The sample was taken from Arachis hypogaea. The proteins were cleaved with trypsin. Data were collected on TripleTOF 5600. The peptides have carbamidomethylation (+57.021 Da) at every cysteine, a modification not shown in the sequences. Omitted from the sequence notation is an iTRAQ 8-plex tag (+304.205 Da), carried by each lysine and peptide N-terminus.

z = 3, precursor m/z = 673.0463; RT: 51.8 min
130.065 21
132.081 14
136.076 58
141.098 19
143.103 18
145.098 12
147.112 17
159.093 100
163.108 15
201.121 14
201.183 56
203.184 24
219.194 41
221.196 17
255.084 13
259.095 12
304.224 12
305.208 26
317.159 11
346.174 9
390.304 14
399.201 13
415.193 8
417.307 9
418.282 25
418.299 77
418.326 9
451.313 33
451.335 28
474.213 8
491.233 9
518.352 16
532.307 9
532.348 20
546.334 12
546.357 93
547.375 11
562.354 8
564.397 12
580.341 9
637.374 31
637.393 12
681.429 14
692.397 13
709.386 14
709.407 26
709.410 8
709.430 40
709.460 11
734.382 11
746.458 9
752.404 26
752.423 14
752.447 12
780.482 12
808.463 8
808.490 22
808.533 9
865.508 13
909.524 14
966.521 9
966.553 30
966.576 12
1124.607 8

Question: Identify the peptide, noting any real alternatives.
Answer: IQYVTGWLDGEK (confident)

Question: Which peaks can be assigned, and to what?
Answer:
159.093: imm W
546.357: b2
418.299: b1
136.076: imm Y
451.313: y1
637.374: y3
966.553: b6
752.404: y4
808.490: b4
518.352: a2
390.304: a1
681.429: a3
201.121: internal VT
909.524: b5
865.508: y5
692.397: b3-NH3
734.382: y4-H2O
415.193: internal WLD
562.354: y2-H2O
709.410: b3

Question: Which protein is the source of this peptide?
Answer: FAD-binding PCMH-type domain-containing protein (Ahy_B03g062117, A0A444ZT41), residues 432 to 443.